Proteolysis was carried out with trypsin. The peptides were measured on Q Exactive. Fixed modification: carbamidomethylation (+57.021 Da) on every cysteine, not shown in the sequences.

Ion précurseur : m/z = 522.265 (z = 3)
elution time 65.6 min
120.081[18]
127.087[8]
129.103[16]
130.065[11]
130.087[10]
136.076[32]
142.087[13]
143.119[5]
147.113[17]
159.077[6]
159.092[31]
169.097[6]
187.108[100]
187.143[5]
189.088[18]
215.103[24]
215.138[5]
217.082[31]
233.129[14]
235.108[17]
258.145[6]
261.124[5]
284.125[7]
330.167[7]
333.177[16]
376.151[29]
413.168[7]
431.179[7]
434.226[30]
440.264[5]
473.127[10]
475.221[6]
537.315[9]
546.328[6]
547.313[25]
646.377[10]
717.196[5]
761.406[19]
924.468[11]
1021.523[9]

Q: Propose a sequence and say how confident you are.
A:
  DVSELPYDVLTGEK (secure, 99%)

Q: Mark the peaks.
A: 147.113 = y1, 333.177 = y3, 434.226 = y4, 547.313 = y5, 646.377 = y6, 761.406 = y7, 924.468 = y8, 1021.523 = y9, 215.103 = b2, 431.179 = b4, 129.103 = y1-H2O, 130.087 = y1-NH3, 258.145 = y2-H2O, 284.125 = b3-H2O, 413.168 = b4-H2O, 187.108 = a2, 159.077 = TG internal, 187.143 = LT-CO internal, 189.088 = SE-CO internal, 215.138 = LT internal, 217.082 = SE internal, 233.129 = PY-CO internal, 261.124 = PY internal, 330.167 = SEL internal, 376.151 = PYD internal, 475.221 = PYDV internal, 136.076 = imm(Y)

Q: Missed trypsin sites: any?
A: No site was missed.

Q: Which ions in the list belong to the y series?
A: y1, y3, y4, y5, y6, y7, y8 and y9.